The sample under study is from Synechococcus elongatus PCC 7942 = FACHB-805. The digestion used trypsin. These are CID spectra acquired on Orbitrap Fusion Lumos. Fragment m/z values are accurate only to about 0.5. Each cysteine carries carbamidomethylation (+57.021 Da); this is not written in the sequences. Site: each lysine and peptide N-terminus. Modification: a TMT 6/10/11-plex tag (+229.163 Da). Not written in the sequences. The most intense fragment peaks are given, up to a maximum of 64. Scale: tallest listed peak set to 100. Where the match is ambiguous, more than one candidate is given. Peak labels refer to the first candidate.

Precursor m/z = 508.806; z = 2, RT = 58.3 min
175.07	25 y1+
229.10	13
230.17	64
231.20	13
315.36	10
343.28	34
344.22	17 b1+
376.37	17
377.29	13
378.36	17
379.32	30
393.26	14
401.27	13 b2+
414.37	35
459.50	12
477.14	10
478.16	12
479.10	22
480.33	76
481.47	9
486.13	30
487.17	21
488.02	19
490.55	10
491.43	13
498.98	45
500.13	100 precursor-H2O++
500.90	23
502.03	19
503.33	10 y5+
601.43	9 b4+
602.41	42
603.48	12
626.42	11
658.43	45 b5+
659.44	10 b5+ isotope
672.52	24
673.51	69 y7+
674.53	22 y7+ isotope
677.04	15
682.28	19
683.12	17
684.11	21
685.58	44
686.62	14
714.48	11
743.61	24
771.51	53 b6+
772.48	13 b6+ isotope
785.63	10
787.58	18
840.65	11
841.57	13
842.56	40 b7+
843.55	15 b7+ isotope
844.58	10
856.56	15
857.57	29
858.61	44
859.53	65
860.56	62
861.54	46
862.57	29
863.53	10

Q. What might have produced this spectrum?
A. NGLSGIAR
How sure: near certain
Close rivals: n/a

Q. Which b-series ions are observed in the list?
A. b1, b2, b4, b5, b6 and b7.